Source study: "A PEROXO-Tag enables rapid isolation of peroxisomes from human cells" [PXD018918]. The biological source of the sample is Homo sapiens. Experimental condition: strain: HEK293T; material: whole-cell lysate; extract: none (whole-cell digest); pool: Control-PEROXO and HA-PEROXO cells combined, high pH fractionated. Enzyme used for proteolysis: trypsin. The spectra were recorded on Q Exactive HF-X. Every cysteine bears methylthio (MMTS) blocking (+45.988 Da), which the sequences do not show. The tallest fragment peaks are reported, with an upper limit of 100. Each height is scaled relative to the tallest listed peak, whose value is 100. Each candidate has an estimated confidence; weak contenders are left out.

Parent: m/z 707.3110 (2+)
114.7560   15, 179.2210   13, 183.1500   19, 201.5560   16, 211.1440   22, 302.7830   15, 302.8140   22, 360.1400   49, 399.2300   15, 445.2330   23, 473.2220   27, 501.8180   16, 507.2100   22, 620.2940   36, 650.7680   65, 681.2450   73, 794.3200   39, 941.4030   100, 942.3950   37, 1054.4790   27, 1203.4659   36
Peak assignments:
m/z 681.2450: y5
m/z 794.3200: y6 +I
m/z 941.4030: y7 +F
m/z 1054.4790: y8 +I
m/z 1203.4659: y9 +C
m/z 650.7680: y10²⁺ +P
m/z 211.1440: b2 +LP
m/z 360.1400: b3 +C
m/z 473.2220: b4 +I
m/z 620.2940: b5 +F
m/z 183.1500: a2
m/z 445.2330: a4
m/z 507.2100: int. PCIF
Peptide candidates:
- LPCIFICENNR: confident, 99%
Mods: only the fixed ones
Intensity explained: 78%
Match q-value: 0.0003
Measured neutral mass: 1412.607 Da